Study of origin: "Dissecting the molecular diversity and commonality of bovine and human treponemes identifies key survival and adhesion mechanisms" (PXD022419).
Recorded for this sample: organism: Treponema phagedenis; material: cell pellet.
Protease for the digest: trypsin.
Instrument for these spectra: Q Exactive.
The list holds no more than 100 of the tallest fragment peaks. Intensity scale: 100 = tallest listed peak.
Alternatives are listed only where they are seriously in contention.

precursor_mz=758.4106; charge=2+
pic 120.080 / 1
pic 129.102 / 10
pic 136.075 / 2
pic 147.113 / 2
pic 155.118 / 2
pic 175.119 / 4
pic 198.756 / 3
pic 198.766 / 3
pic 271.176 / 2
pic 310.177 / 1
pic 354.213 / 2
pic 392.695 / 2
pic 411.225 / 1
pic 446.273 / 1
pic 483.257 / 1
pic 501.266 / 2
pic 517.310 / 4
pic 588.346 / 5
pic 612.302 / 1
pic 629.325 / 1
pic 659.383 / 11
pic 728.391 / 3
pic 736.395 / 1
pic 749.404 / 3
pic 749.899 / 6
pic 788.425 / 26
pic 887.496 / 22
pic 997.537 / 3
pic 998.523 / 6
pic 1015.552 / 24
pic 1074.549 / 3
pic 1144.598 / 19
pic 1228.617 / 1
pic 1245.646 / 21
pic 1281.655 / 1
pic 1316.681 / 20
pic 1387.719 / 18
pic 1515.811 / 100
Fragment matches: 175.12 = y1 +R | 446.27 = y4 +SAL | 517.31 = y5 +A | 588.35 = y6 +A | 659.38 = y7 +A | 788.43 = y8 +E | 887.50 = y9 +V | 1015.55 = y10 +Q | 1144.60 = y11 +E | 1245.65 = y12 +T | 1316.68 = y13 +A | 1387.72 = y14 +A | 271.18 = b3 +KAA | 501.27 = b5 +TE | 629.33 = b6 +Q | 728.39 = b7 +V | 1228.62 = b13 | 997.54 = y10-H2O | 998.52 = y10-NH3 | 354.21 = b4-H2O | 483.26 = b5-H2O | 612.30 = b6-NH3 | 749.40 = precursor-H2O^2 | 749.90 = precursor-NH3^2 | 1515.81 = precursor
Match: KAATEQVEAAASALR (confidence 99%)
Chemical formula: C63H110N20O23
Calculated mass: 1514.8053 Da
Mass error: +0.9 ppm
Explained intensity: 90%
Backbone bonds with an ion: 13 of 14
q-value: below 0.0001
Protein: Holliday junction branch migration complex subunit RuvA (ruvA, A0A0B7GU66)
Protein positions: 164-178
Measured neutral mass: 1514.807 Da
Order not fixed by the main ion series: S12-A13